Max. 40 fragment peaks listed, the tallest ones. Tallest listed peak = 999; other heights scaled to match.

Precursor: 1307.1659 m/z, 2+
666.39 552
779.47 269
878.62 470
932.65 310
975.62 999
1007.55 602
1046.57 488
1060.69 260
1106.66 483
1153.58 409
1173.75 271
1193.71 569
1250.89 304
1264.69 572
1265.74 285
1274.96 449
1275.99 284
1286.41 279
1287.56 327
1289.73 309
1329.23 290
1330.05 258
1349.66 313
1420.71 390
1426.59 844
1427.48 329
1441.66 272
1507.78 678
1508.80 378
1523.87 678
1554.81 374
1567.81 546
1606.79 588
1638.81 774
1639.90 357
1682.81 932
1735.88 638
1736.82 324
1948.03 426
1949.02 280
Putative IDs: {"[TMTpro]-DMDLVEVNEAFAPQYLAVER": "99%"}
Modifications: a TMTpro tag on the N-terminus | Calculated mass: 2612.3117 Da | Error: +2.1 ppm | Protein match: 3-ketoacyl-CoA thiolase, mitochondrial (ACAA2, P42765) | Protein positions: 313-332 | Organism: Homo sapiens | Order taken from the database: D1-D3, N8-E9, P13-R20
Matched peaks: 975.62: y8, 1046.57: y9, 1193.71: y10, 1264.69: y11, 1507.78: y13, 1606.79: y14, 1735.88: y15, 1948.03: y17, 666.39: b3, 779.47: b4, 1007.55: b6, 1106.66: b7, 1349.66: b9, 1420.71: b10, 1567.81: b11, 1638.81: b12, 878.62: y7 or b5, 1265.74: y11 isotope, 1508.80: y13 isotope, 1639.90: b12 isotope, 1736.82: y15 isotope, 1949.02: y17 isotope

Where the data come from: The sample material stems from Homo sapiens. Digestion enzyme: trypsin. How were the spectra acquired? On Orbitrap Fusion Lumos, using CID. Low-resolution MS/MS; allow 0.5 m/z on fragment masses.